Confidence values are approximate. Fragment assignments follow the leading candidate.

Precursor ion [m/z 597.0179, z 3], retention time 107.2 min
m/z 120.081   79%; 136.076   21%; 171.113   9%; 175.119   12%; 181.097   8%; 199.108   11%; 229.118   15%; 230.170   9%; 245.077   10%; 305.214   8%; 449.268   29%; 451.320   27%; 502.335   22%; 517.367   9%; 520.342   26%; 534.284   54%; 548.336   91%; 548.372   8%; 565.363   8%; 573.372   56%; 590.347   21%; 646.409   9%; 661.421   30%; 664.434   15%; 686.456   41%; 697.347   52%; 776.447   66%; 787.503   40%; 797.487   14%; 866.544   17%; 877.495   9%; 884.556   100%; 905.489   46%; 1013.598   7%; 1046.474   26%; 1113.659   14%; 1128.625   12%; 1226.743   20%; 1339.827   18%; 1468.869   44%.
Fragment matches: [(884.556, "y8"), (548.336, "b3"), (776.447, "b5"), (573.372, "y5"), (905.489, "b6"), (686.456, "y6"), (787.503, "y7"), (661.421, "b4"), (449.268, "b2"), (520.342, "a3"), (502.335, "y4"), (866.544, "y8-H2O"), (229.118, "int. LD"), (175.119, "y1"), (1128.625, "y10"), (199.108, "int. PT"), (245.077, "int. DE"), (171.113, "int. PT-CO"), (877.495, "a6"), (181.097, "int. PT-H2O"), (305.214, "intact tag"), (1013.598, "y9")]
Rank 1: [TMTpro]-SGVLDEPTIATILR
Confidence in the match: very strong
Mods: a TMTpro tag on the N-terminus; Calculated monoisotopic mass: 1788.0318 Da; Error: +0.1 ppm; Intensity explained: 60%; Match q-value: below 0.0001; Observed mass: 1788.032 Da; Residues the ladder does not order: S1-G2, T11-L13
Probable co-eluting peptide: [TMTpro]-EIRPALELLEPIEQK[TMTpro] [z=4] - y1 451.320, b7 1113.659, b8 1226.743, b9 1339.827, b10 1468.869

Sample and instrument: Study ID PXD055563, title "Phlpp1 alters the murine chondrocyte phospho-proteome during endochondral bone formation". The sample was obtained from Mus musculus. Sample conditions: material: chondrocytes; extract: total protein (unenriched); fraction: 05. The protein sample was treated with trypsin for digestion. Run on Orbitrap Fusion Lumos.